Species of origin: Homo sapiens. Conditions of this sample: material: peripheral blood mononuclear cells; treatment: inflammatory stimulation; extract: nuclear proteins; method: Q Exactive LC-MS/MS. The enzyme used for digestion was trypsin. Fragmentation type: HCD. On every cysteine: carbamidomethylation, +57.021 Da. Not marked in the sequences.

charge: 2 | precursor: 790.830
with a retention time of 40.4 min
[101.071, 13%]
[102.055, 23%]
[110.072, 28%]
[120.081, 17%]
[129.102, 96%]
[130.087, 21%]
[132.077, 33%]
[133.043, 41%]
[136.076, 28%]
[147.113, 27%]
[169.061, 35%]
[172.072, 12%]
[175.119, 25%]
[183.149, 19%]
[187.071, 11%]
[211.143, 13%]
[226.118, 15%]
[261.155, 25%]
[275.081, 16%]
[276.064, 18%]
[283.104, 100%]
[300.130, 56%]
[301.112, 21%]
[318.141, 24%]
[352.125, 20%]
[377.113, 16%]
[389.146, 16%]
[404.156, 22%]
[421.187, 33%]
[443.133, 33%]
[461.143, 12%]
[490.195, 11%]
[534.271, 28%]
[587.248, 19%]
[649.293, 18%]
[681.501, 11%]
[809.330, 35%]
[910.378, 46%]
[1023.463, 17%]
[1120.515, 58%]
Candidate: EGNCPLTCDLCNK
Probability: 99%
Also possible: none in contention
Mods: only the fixed ones
Elemental formula: C61H101N19O24S3
Theoretical neutral mass: 1579.6429 Da
Explained intensity: 74%
Cleavages seen: 11 of 12
From protein: PR domain zinc finger protein 10 (PRDM10, Q9NQV6)
Residues: 555-567
Protein's organism: Homo sapiens
Order taken from the database: E1-G2
Assignments: 147.113 = y1, 261.155 = y2, 421.187 = y3, 534.271 = y4, 649.293 = y5, 809.330 = y6, 910.378 = y7, 1023.463 = y8, 1120.515 = y9, 187.071 = b2, 301.112 = b3, 461.143 = b4, 129.102 = y1-H2O, 130.087 = y1-NH3, 404.156 = y3-NH3, 169.061 = b2-H2O, 283.104 = b3-H2O, 443.133 = b4-H2O, 102.055 = a1, 172.072 = int. GN, 183.149 = int. PL-CO, 211.143 = int. PL, 275.081 = int. NC, 276.064 = int. CD, 377.113 = int. TCD, 490.195 = int. LTCD, 587.248 = int. PLTCD, 133.043 = imm(C(cam))